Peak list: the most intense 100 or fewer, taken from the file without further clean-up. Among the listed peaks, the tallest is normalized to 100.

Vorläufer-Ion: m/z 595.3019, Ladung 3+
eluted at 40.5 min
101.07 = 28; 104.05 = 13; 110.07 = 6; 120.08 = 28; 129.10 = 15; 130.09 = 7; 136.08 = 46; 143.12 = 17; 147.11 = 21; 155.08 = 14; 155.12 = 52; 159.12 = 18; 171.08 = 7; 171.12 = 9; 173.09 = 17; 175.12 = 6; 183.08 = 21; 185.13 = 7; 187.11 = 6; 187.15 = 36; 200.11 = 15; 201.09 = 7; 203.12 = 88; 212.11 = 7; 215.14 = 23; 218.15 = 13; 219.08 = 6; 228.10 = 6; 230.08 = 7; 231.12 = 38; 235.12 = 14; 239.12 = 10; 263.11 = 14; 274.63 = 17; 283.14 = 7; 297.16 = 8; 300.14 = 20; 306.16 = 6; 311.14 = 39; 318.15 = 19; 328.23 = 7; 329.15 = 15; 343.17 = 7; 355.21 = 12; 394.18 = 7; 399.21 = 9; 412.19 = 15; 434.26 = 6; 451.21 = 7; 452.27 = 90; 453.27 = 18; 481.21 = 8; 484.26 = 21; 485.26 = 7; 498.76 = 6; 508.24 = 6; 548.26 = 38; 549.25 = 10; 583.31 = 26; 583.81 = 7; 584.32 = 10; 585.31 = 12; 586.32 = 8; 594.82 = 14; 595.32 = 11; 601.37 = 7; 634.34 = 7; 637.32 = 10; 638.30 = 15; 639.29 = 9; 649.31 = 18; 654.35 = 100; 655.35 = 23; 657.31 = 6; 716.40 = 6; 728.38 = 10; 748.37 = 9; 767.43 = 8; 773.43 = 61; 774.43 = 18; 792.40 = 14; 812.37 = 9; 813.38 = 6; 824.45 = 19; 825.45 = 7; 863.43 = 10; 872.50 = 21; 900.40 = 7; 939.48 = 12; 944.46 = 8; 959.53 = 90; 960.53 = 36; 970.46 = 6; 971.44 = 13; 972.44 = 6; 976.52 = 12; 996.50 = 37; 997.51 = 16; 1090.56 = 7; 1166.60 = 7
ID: EAQTSTGLGDGIAMPHAK [0.99]
Mods: none
Molecular formula: C74H122N22O27S
Precursor mass error: +15.0 ppm
Cleavages seen: 13 of 17
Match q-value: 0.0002
Assignments:
101.07 → Imm-Q
104.05 → Imm-M
110.07 → Imm-H
129.10 → y1-H2O
130.09 → y1-NH3
147.11 → y1
173.09 → a2
183.08 → b2-H2O
201.09 → b2
218.15 → y2
230.08 → GDG internal
300.14 → AMP internal
306.16 → PHA internal
311.14 → b3-H2O
329.15 → b3
343.17 → GLGD internal
355.21 → y3
412.19 → b4-H2O
434.26 → y4-H2O
452.27 → y4
453.27 → y4 isotope
498.76 → y10 2+
583.31 → y5
584.32 → y5 isotope
634.34 → y13 2+
637.32 → y6-NH3
654.35 → y6
655.35 → y6 isotope
728.38 → y15 2+
767.43 → y7
792.40 → y16 2+
824.45 → y8
825.45 → y8 isotope
939.48 → y9
996.50 → y10
997.51 → y10 isotope
Probably co-isolated: THNQGVFDAYTPEM[+15.9949]R/3 at m/z 594.61, with y1 175.12, b2 239.12, y3 451.21, y4 548.26, y5 649.31, y6 812.37, b9 970.46

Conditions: The sample: material: bacterial cells; medium: meat simulation medium; time: exponential growth phase. Protease for the digest: trypsin. The fragmentation method was HCD, and the measurements were made on Q Exactive HF-X.